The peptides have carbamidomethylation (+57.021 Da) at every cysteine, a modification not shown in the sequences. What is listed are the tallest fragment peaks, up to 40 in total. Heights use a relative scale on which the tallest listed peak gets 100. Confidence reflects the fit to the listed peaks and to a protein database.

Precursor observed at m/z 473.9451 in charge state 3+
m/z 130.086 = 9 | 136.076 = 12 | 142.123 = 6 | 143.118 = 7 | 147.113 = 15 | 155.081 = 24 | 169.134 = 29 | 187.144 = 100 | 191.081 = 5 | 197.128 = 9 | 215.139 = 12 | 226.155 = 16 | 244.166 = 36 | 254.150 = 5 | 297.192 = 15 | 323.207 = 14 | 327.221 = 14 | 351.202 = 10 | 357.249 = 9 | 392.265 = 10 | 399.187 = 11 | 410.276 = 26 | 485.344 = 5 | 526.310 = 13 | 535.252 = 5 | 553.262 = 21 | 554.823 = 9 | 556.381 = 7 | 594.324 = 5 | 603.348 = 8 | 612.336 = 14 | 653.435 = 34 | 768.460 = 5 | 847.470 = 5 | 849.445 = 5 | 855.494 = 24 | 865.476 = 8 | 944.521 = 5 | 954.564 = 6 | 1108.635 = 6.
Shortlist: {"TLPGPVSDPAKLPK": "99%"}
PTMs: none
Calculated mass: 1418.8133 Da
Error: +0.1 ppm
Bond coverage: 12 of 13
Protein: Glutamine synthetase (KK1_041929, A0A151R2V9)
Residues: 39-52
Observed mass: 1418.813 Da
Stretches of unproven order: T1-L2
Fragment ions:
m/z 130.086 = 9 <y(1)-NH3+> | 136.076 = 12 <unknown> | 142.123 = 6 <unknown> | 143.118 = 7 <unknown> | 147.113 = 15 <y(1)+> | 155.081 = 24 <internal-PG> | 169.134 = 29 <unknown> | 187.144 = 100 <a(2)+> | 191.081 = 5 <unknown> | 197.128 = 9 <b(2)-H2O+> | 215.139 = 12 <b(2)+> | 226.155 = 16 <y(2)-H2O+> | 244.166 = 36 <y(2)+> | 254.150 = 5 <internal-GPV> | 297.192 = 15 <internal-PAK> | 323.207 = 14 <unknown> | 327.221 = 14 <y(6)++> | 351.202 = 10 <b(4)-H2O+> | 357.249 = 9 <y(3)+> | 392.265 = 10 <unknown> | 399.187 = 11 <internal-PVSD> | 410.276 = 26 <internal-PAKL> | 485.344 = 5 <y(4)+> | 526.310 = 13 <y(10)++> | 535.252 = 5 <unknown> | 553.262 = 21 <internal-PGPVSD> | 554.823 = 9 <y(11)++> | 556.381 = 7 <y(5)+> | 594.324 = 5 <unknown> | 603.348 = 8 <y(12)++> | 612.336 = 14 <unknown> | 653.435 = 34 <y(6)+> | 768.460 = 5 <y(7)+> | 847.470 = 5 <unknown> | 849.445 = 5 <unknown> | 855.494 = 24 <y(8)+> | 865.476 = 8 <unknown> | 944.521 = 5 <unknown> | 954.564 = 6 <y(9)+> | 1108.635 = 6 <y(11)+>.

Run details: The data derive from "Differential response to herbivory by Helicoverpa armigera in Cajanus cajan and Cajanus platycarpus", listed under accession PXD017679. The sample is from Cajanus cajan. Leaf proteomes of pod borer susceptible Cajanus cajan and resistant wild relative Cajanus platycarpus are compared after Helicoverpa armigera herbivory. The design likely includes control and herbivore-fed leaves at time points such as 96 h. Leaf protein extraction, FASP digestion with trypsin, C18 stage-tip cleanup, LC-MS/MS on Q Exactive HF. Recorded for this sample: material: leaf. Digestion protease: trypsin. The mass spectrometer was Q Exactive HF.